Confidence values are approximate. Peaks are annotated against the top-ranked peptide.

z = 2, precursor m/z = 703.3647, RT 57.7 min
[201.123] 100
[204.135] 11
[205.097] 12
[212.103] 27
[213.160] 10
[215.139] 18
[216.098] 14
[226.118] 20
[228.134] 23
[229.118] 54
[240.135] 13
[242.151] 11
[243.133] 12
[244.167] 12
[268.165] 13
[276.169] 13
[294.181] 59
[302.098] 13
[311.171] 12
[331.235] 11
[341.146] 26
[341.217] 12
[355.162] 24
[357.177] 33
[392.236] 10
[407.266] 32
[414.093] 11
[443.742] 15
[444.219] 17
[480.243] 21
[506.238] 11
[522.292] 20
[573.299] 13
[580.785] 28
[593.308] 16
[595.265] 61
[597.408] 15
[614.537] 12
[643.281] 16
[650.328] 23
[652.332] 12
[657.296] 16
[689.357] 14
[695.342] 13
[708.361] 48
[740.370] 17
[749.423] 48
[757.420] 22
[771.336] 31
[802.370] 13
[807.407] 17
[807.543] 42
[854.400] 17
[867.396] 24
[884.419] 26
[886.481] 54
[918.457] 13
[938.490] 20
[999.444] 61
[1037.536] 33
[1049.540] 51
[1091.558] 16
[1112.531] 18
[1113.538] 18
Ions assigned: a2 201.123; b8 999.444; y2 294.181; y7 886.481; b2 229.118; y8 1049.540; y6 749.423; b3 357.177; y3 407.266; b6 771.336; y9-NH3++ 580.785; b7 884.419; b7-NH3 867.396; NL internal 228.134; y4 522.292; b9 M+1 1113.538; b9 1112.531; b5 657.296; y7++ 443.742; y2-H2O 276.169; LQ internal 242.151
Top hit: DLQYHNLDLFK (secure)
PTMs: none
Chemical formula: C65H96N16O19
Calculated monoisotopic mass: 1404.7038 Da
Source protein: FAST kinase domain-containing protein 2, mitochondrial (FASTKD2, Q9NYY8)
Location: 391-401
Organism: Homo sapiens
Measured neutral mass: 1404.715 Da
Residues whose order the peaks leave open: D1-L2, F10-K11

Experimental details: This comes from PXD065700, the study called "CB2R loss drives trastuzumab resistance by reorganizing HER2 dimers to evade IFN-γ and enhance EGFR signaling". The sample was prepared from Homo sapiens. Recorded for this sample: strain: HEK293T; material: cells; genotype: wild type. The digest was prepared with trypsin. Run on Q Exactive, fragmented with HCD.